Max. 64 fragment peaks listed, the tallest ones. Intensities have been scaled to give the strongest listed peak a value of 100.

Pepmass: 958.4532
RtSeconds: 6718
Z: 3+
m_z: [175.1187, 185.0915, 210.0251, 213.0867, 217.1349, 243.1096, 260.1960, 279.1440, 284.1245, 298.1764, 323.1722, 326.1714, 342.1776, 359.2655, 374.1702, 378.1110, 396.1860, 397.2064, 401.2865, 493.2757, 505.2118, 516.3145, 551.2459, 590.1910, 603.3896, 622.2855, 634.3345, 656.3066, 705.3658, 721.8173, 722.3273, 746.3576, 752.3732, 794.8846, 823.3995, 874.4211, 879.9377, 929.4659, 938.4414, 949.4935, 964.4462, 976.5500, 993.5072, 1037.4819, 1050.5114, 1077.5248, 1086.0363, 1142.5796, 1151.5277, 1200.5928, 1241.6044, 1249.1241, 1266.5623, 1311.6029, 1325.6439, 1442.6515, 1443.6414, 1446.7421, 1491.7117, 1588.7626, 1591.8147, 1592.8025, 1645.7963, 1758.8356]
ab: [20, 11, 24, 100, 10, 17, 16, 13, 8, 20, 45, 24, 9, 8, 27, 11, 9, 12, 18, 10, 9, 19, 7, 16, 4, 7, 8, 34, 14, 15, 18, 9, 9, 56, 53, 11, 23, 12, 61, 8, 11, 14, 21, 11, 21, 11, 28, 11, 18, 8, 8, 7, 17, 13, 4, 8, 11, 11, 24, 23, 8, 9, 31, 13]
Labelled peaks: y1 +R 175.1187, y3 +IL 401.2865, y4 +D 516.3145, y7 +NED 874.4211, y8 +Y 1037.4819, y9 +N 1151.5277, y10 +D 1266.5623, y12 +PK 1491.7117, y12++ 746.3576, y13 +P 1588.7626, y13++ 794.8846, y14 +G 1645.7963, y14++ 823.3995, y15 +I 1758.8356, y15++ 879.9377, y16++ +V 929.4659, y18++ +GA 993.5072, y19++ +N 1050.5114, y20++ +A 1086.0363, y21++ +I 1142.5796, b3 +C[+39.9949]YA 378.1110, b5 +PD 590.1910, y20-NH3++ 1077.5248, int(PD-CO) 185.0915, int(PD) 213.0867, int(ANG) 243.1096, int(APD) 284.1245, int(PDI) 326.1714, int(NGAV) 342.1776, int(APDI) 397.2064
Proposed peptide: C[+39.9949]YAPDIANGAVIGPPKDNYNEDDILR - 70%; or something else - 30%
Measured neutral mass: 2872.338 Da

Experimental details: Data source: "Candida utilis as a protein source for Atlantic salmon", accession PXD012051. The sample was sourced from Salmo salar. Sample conditions: material: blood plasma. Proteolytic enzyme: trypsin. Instrument of acquisition: Q Exactive.